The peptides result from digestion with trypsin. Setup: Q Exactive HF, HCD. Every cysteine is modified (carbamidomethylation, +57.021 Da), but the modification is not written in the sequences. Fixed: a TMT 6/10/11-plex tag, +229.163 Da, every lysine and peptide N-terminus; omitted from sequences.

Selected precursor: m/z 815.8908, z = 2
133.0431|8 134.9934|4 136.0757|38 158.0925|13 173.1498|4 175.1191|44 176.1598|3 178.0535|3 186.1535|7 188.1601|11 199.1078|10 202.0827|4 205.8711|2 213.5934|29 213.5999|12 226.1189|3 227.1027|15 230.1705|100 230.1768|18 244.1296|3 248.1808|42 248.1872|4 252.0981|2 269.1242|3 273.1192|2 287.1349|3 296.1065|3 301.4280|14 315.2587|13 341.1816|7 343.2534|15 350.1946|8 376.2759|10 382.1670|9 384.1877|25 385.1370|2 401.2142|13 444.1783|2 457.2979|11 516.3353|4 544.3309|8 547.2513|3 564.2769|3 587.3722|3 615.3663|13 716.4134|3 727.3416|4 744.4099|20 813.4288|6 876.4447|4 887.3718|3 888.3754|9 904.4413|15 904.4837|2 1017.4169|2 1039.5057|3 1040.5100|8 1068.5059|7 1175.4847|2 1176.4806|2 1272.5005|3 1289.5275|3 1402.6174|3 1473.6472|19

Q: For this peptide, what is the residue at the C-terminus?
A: R, that is, arginine.

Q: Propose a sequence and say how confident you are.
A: LNSAECYYPER
Confidence: 0.99
Close rivals: -

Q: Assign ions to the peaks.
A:
- y1, 175.12
- y3, 401.21
- y4, 564.28
- y5, 727.34
- y6, 887.37
- b1, 343.25
- b2, 457.30
- b3, 544.33
- b4, 615.37
- b5, 744.41
- b6, 904.44
- y1-NH3, 158.09
- y2-NH3, 287.13
- y3-NH3, 384.19
- y4-NH3, 547.25
- a1, 315.26
- a3, 516.34
- a4, 587.37
- a5, 716.41
- a6, 876.44
- NSA internal, 273.12
- immonium C(cam), 133.04
- immonium Y, 136.08
- cleaved tag, 230.17

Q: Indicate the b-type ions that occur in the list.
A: b1, b2, b3, b4, b5 and b6.

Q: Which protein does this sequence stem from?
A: Kelch-like ECH-associated protein 1 (Keap1, Q9Z2X8), residues 484 to 494.